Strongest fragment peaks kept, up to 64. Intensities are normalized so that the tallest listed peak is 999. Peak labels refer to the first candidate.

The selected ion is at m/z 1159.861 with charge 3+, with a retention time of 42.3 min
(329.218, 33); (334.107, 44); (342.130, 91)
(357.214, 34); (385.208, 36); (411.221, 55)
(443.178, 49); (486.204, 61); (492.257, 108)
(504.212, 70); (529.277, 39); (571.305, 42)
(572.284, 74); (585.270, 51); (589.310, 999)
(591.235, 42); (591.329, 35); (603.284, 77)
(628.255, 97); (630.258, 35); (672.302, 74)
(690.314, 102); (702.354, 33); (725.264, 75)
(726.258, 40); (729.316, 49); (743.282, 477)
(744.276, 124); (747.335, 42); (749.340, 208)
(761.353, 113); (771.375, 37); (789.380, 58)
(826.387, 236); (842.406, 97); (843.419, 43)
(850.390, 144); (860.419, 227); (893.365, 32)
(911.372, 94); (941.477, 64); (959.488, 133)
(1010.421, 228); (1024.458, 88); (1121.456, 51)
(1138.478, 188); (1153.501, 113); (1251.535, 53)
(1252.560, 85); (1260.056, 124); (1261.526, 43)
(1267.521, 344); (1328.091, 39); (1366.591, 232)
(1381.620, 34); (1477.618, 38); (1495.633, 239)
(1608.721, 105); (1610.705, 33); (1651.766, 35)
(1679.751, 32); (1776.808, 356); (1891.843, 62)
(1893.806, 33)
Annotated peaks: a4 at 329.218; int(SMD) at 334.107; int(PED) at 342.130; b4 at 357.214; int(DVAV) at 385.208; int(PALE) at 411.221; int(PEDT) at 443.178; y4 at 492.257; y5-NH3 at 572.284; y5 at 589.310; int(PEDTGQ) at 628.255; b7-H2O at 672.302; b7 at 690.314; y6 at 749.340; b8-H2O at 771.375; b8 at 789.380; b9-H2O at 842.406; y7 at 850.390; b9 at 860.419; b10-H2O at 941.477; b10 at 959.488; y8 at 1010.421; y9-NH3 at 1121.456; y9 at 1138.478; y22-NH3^2 at 1251.535; y22^2 at 1260.056; y10 at 1267.521; y11 at 1366.591; y12-H2O at 1477.618; y12 at 1495.633; y13 at 1608.721; y14 at 1679.751; y15 at 1776.808; y16 at 1891.843
First choice: VSGISMDVAVPEDTGQDPALEVEQC(cam)TC(cam)PPGYR, 99%
Formula: C145H229N39O54S3
Calculated mass: 3476.5534 Da
Backbone bonds with an ion: 18 of 31
Observed mass: 3476.561 Da

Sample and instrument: Origin (species): Sus scrofa domesticus. Experimental condition: material: decellularized heart extracellular matrix hydrogel. Cleaved with trypsin. MS2 spectra: HCD, acquired on Q Exactive HF.